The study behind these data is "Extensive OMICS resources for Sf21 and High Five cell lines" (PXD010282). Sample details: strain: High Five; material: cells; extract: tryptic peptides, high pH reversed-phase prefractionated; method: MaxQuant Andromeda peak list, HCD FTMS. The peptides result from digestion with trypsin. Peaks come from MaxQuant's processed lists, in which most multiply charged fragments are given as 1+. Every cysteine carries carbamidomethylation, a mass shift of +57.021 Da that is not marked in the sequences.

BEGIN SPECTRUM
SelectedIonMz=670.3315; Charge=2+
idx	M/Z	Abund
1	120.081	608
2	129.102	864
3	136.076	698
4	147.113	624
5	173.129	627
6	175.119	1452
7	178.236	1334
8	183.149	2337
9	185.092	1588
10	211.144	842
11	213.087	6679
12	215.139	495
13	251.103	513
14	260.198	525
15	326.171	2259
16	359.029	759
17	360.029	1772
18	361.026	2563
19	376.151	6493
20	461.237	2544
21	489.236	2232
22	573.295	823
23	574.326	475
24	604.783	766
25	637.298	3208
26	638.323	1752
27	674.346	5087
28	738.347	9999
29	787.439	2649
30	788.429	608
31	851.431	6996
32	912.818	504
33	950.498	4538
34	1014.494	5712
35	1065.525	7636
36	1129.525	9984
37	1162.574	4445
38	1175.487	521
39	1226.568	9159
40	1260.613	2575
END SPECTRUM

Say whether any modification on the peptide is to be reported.
Yes (oxidation on M8).

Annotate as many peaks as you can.
175.119 is y1, 637.298 is y5, 738.347 is y6, 851.431 is y7, 1014.494 is y8, 1129.525 is y9, 1226.568 is y10, 211.144 is b2, 326.171 is b3, 489.236 is b4, 674.346 is y6-CH4SO, 950.498 is y8-CH4SO, 1065.525 is y9-CH4SO, 1162.574 is y10-CH4SO, 604.783 is y10-H2O++, 183.149 is a2, 461.237 is a4, 185.092 is PD-CO internal, 213.087 is PD internal, 215.139 is LT internal, 376.151 is PDY internal, 136.076 is imm. Y

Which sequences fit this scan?
LPDYLTSM[+15.9949]VER
Estimated confidence: high, 99%

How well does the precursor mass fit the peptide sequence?
The m/z calculates to 670.3318, so the error is -0.4 ppm.

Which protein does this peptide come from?
THO complex subunit 1 (LOC113497534, A0A7E5VXS5, Trichoplusia ni), residues 516 to 526.

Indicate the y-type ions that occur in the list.
y1, y5, y6, y7, y8, y9 and y10.